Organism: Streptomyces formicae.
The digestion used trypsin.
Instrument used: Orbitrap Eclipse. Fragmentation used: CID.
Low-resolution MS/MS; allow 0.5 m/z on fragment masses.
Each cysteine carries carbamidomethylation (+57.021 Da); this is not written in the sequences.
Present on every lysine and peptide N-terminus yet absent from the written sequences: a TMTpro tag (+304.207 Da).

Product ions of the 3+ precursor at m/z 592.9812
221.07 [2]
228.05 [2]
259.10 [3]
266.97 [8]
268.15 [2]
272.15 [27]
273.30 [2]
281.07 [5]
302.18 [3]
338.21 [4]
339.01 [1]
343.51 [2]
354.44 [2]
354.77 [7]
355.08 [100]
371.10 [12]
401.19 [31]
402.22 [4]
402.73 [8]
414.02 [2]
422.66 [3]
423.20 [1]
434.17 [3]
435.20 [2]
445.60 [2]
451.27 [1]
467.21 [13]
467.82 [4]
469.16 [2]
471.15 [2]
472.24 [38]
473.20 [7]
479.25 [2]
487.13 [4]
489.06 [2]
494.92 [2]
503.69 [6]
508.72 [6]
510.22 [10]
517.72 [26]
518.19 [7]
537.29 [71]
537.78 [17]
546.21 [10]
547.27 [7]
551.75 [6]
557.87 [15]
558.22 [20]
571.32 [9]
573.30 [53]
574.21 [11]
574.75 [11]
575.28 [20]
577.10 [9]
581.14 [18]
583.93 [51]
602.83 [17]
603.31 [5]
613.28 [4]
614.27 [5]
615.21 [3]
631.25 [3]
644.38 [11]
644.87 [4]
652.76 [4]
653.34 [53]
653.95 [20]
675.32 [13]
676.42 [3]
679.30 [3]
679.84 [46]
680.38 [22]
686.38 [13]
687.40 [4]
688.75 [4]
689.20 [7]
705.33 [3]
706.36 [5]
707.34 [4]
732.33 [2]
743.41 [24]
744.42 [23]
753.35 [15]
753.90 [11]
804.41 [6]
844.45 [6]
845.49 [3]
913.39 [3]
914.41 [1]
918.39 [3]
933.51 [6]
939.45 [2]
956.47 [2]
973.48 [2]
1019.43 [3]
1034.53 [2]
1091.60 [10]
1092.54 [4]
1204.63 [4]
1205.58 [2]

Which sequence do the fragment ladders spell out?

Precursor m/z = 592.9812, charge = 3+, neutral mass = 1775.922 Da.

Stepping through the y ions from the C-terminus, beginning from water plus a proton (19.018):
y2 272.15: +253.13 = maybe P + R; order not shown
y3 401.19: +129.04 = E
y4 472.24: +71.05 = A
y5 573.30: +101.06 = T
y6 686.38: +113.08 = L/I
y7 743.41: +57.03 = G
y8 844.45: +101.04 = T
y9 973.48: +129.03 = E
End of the y ladder to MH+: 803.45 = a gap (residues unknown)

b ions, from the N-terminus, starting at a proton (1.007):
b1 434.17: +433.16 = E with the terminal +304.21
b3 675.32: +241.15 = maybe L/I + Q; order not shown
b4 804.41: +129.09 = E
b5 933.51: +129.10 = E
b6 1034.53: +101.02 = T
b7 1091.60: +57.07 = G
b8 1204.63: +113.03 = L/I

So far the sequence reads E<241.15>EETGLTAE<253.13>, with masses in place of the unread parts. Each L may be isoleucine.

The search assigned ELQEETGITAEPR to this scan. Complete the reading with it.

LQ weighs 241.143, for the gap of 241.15.
PR weighs 253.154, for the gap of 253.13.
Calculated mass 1775.923 Da; observed 1775.922 Da.

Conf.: confident, 99%
Peak identities: 272.15 y2 +PR | 401.19 y3 +E | 472.24 y4 +A | 573.30 y5 +T | 686.38 y6 +I | 743.41 y7 +G | 844.45 y8 +T | 422.66 y8++ | 973.48 y9 +E | 551.75 y10++ +E | 434.17 b1 +E | 675.32 b3 +LQ | 804.41 b4 +E | 933.51 b5 +E | 467.21 b5++ | 1034.53 b6 +T | 517.72 b6++ | 1091.60 b7 +G | 546.21 b7++ | 1204.63 b8 +I | 602.83 b8++ | 653.34 b9++ +T | 753.35 b11++ +AE | 537.29 b7-H2O++ | 644.38 b9-H2O++ | 679.84 b10-H2O++ | 402.22 y3 iso1 | 473.20 y4 iso1 | 574.21 y5 iso1 | 676.42 b3 iso1 | 687.40 y6 iso1 | 845.49 y8 iso1 | 1092.54 b7 iso1 | 1205.58 b8 iso1